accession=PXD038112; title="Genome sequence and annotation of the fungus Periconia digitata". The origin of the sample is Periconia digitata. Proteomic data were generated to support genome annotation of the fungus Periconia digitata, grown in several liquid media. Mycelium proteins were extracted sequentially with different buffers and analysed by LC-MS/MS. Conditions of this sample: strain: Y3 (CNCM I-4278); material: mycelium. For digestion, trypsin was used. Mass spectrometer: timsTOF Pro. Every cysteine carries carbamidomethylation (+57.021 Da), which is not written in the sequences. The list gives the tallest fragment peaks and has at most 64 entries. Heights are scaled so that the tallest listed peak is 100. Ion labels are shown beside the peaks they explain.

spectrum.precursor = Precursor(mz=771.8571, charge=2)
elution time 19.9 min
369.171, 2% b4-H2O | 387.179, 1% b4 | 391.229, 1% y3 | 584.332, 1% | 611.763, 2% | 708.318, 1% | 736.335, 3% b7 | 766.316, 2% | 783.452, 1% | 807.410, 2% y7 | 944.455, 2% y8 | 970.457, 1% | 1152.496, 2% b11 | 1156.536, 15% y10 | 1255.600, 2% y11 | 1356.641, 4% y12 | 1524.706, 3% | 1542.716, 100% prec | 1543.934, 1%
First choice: ADTVPDHPSTMPFK
ID confidence: good
Next best: nothing close
Matched intensity: 91% | Cleavages seen: 6 of 13 | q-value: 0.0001 | Taxon: Periconia digitata | Measured neutral mass: 1541.700 Da